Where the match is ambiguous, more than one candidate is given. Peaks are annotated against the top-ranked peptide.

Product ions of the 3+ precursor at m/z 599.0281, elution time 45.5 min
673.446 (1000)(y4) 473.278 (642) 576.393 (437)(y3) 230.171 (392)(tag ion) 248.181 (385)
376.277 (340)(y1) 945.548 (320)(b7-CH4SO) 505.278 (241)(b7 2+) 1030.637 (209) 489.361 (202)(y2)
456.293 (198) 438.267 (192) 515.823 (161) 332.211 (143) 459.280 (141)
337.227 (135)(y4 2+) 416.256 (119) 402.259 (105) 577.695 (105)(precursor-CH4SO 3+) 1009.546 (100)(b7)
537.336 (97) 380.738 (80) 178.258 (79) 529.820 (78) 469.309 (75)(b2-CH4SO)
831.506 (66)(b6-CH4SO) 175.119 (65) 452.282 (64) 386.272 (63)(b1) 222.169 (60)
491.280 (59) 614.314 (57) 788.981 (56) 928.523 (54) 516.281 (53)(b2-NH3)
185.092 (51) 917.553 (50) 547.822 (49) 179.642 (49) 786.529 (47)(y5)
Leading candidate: [TMT6plex]-RM[Oxidation]PPPANLPSLK[TMT6plex]
Confidence: 0.99
PTMs: a TMT 6/10/11-plex tag on the N-terminus, oxidation on M2 and a TMT 6/10/11-plex tag on K12 | Theoretical neutral mass: 1794.0592 Da | Share of listed intensity explained: 52% | Backbone bonds with an ion: 6 of 11 | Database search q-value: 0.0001 | Precursor neutral mass: 1794.062 Da | Residues the ladder does not order: M2-N7

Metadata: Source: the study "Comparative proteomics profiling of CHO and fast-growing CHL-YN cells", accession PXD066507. Biological source: Cricetulus griseus. Conditions of this sample: tmt channels: CHO-K1-IgG cells, CHL-YN-IgG cells, lung tissue (triplicates); fraction: 24. The proteins were cleaved with trypsin. The mass spectrometer used was Orbitrap Fusion Lumos, with HCD as the fragmentation method.